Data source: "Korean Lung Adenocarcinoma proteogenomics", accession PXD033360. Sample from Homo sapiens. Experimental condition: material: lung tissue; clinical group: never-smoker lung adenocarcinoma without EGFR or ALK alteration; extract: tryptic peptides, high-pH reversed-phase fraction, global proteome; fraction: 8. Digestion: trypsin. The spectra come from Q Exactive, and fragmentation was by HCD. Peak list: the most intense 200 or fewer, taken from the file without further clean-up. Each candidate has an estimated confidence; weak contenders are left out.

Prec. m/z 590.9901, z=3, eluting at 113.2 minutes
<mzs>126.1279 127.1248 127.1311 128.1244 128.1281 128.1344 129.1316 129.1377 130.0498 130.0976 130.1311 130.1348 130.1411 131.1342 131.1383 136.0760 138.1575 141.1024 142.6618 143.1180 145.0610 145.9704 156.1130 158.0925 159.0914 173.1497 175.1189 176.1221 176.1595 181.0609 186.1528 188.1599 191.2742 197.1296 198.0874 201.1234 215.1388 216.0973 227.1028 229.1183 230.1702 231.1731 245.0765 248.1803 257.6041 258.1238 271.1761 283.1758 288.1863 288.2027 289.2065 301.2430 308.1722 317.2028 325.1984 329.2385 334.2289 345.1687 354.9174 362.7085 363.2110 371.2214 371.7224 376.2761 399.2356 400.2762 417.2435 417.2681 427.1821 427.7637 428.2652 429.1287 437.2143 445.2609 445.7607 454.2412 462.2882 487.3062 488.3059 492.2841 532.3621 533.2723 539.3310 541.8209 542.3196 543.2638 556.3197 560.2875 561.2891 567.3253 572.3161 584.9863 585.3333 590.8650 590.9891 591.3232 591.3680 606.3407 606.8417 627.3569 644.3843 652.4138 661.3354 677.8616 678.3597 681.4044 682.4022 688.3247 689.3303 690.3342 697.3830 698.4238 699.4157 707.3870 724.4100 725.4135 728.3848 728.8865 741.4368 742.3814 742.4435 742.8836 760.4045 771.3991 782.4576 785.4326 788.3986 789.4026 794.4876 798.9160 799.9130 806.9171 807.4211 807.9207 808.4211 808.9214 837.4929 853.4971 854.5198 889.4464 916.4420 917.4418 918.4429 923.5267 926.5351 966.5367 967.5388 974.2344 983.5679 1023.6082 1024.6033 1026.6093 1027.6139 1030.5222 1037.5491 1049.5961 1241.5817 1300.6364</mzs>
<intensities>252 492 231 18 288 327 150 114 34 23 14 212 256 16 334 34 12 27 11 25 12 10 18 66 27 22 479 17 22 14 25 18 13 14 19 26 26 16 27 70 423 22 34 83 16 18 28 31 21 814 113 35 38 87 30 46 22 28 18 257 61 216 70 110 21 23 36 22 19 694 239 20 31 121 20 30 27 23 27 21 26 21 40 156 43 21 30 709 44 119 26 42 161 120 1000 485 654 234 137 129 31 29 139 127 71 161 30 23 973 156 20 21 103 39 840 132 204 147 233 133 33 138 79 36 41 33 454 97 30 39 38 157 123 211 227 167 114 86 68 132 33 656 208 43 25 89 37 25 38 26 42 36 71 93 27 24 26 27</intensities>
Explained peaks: y1 +R (175.1189); y2 +L (288.2027); y3 +E (417.2435); y5 +AR (644.3843); y6 +P (741.4368); y6^2 (371.2214); y7 +I (854.5198); y7^2 (427.7637); y8 +E (983.5679); y8^2 (492.2841); y9^2 +V (541.8209); y10^2 +E (606.3407); b1 +[TMT6plex]-S (317.2028); b2 +Q (445.2609); b3 +D (560.2875); b4 +E (689.3303); b5 +V (788.3986); b6 +E (917.4418); b7 +I (1030.5222); b10^2 +PAR (677.8616); b11^2 +E (742.3814); y1-NH3 (158.0925); y2-NH3 (271.1761); y3-H2O (399.2356); y4-NH3 (556.3197); y5-NH3 (627.3569); y6-NH3 (724.4100); y6-NH3^2 (362.7085); y7-NH3 (837.4929); y8-NH3 (966.5367); b3-NH3 (543.2638); a2 (417.2681); a4 (661.3354); a5 (760.4045); a6 (889.4464); parent-H2O^3 (584.9863); parent^3 (590.9891); int EV-CO (201.1234); int EV (229.1183); int DE (245.0765); int PAR (325.1984); int PARE (454.2412); int PAREL (567.3253); intact tag (230.1702); tag reporter (126.1279); tag reporter (127.1248); tag reporter (127.1311); tag reporter (128.1244); tag reporter (128.1281); tag reporter (128.1344); tag reporter (129.1316); tag reporter (129.1377); tag reporter (130.1311); tag reporter (130.1348); tag reporter (130.1411); tag reporter (131.1342); tag reporter (131.1383); y1+i (176.1221); intact tag+i (231.1731); y2+i (289.2065); y6-NH3^2+i (363.2110); y6^2+i (371.7224); y7^2+i (428.2652); y9^2+i (542.3196); b3+i (561.2891); parent^3+i (591.3232); y10^2+i (606.8417); b10^2+i (678.3597); b4+i (690.3342); y6-NH3+i (725.4135); y6+i (742.4435); b11^2+i (742.8836); b5+i (789.4026); b6+i (918.4429); y8-NH3+i (967.5388)
Matches:
  [TMT6plex]-SQDEVEIPARELR, 99%
Mods: a TMT 6/10/11-plex tag on the N-terminus | Calculated mass: 1769.9475 Da | Share of listed intensity explained: 77% | Protein match: Collagen alpha-1(XII) chain (COL12A1, Q99715) | Organism: Homo sapiens | Neutral mass: 1769.948 Da | Residues the ladder does not order: A9-R10